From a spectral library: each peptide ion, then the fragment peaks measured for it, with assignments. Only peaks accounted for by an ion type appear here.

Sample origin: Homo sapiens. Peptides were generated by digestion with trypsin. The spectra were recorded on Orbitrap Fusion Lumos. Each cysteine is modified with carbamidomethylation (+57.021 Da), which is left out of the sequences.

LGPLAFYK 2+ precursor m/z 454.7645
120.080 : 334 immonium F
127.086 : 154 int GP-CO
129.101 : 296 y1-H2O+
130.086 : 174 y1-NH3+
136.075 : 274 immonium Y
147.113 : 272 y1+
155.082 : 138 int GP
171.112 : 313 b2+
183.149 : 487 int PL-CO
191.117 : 308 int AF-CO
211.143 : 306 int PL
219.112 : 298 int AF
282.179 : 192 int PLA
310.176 : 498 y2+
369.713 : 999 y6++
457.245 : 450 y3+
528.280 : 967 y4+
641.364 : 884 y5+
738.421 : 528 y6+
795.440 : 880 y7+
Chance of being right: 99%

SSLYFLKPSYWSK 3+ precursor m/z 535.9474
136.075 : 435 immonium Y
147.076 : 284 a2+
147.112 : 162 y1+
159.091 : 117 immonium W
175.071 : 212 b2+
234.145 : 88 y2+
270.145 : 242 b3-H2O+
283.143 : 274 y4-H2O++
384.188 : 101 y6++
420.221 : 84 y3+
448.233 : 125 y7++
578.314 : 159 y9++
659.844 : 296 y10++
716.379 : 112 y11++
749.350 : 106 y6-H2O+
767.371 : 999 y6+
895.468 : 285 y7+
1008.546 : 194 y8+
1155.636 : 102 y9+
Chance of being right: 99%